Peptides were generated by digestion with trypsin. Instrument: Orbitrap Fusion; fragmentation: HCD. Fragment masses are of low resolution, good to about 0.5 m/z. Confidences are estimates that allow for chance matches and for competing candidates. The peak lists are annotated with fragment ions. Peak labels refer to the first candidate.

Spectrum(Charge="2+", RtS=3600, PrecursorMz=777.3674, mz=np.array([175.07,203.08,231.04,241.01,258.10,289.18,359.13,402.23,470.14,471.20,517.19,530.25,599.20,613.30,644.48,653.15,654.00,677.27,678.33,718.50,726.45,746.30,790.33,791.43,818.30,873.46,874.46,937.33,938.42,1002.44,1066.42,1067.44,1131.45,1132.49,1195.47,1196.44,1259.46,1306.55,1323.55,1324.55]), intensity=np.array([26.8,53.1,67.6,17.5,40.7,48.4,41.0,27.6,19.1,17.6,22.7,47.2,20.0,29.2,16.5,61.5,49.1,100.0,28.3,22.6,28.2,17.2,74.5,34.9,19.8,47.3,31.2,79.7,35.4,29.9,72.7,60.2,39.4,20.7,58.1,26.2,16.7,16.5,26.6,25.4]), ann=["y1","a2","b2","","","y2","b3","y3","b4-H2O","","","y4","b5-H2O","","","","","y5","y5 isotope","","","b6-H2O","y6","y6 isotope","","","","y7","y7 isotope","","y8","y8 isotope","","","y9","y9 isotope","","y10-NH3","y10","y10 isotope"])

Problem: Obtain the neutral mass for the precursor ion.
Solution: Taking the proton mass 1.00728 off the m/z and then multiplying by 2 gives 1552.720 Da.

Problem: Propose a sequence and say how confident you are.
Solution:
  TEQEEFIM[+15.9949]QINR (prob. 0.99)

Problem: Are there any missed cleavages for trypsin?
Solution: There are none.

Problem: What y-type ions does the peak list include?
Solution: y1, y2, y3, y4, y5, y6, y7, y8, y9 and y10.

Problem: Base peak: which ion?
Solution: What appears at m/z 677.27 is y5, namely the last 5 residues (MQINR), charge 1+.

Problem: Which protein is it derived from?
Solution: Uncharacterized protein (HMPREF0389_00414, D6GS58), residues 74 to 85.